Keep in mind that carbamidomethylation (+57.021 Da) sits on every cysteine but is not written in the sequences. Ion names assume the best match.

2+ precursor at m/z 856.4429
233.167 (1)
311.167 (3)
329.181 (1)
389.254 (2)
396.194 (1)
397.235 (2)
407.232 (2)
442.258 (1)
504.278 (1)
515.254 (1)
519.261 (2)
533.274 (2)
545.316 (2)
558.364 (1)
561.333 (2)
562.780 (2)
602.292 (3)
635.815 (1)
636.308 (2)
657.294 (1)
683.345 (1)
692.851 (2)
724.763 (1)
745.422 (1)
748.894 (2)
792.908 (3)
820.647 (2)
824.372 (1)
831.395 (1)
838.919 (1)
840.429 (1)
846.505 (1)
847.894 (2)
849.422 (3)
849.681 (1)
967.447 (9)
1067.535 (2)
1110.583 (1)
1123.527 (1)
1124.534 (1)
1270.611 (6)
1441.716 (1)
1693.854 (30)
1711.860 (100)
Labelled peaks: [(515.254, "y4"), (602.292, "y5 +S"), (967.447, "y8 +HLD"), (1123.527, "y10 +GV"), (1270.611, "y11 +F"), (635.815, "y11²⁺"), (748.894, "y13²⁺ +LL"), (329.181, "b3 +QSL"), (442.258, "b4 +L"), (745.422, "b7 +FGV"), (1110.583, "b10 +HLD"), (683.345, "y12-H2O²⁺"), (311.167, "b3-H2O"), (1711.860, "p"), (1124.534, "y10 13C")]
Best candidate: QSLLFGVHLDSNEPR
Estimated confidence: confident, 99%
Runners-up: -
PTMs: none | Chemical formula: C75H118N22O24 | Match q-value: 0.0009 | Protein's organism: Mus musculus | Cleavage: one end was not made by the enzyme

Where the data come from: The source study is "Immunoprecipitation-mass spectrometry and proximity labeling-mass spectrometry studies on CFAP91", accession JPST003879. Sampled organism(s): Mus musculus. Recorded for this sample: method: nanoLC-MS/MS, timsTOF Pro. Proteolytic enzyme: trypsin.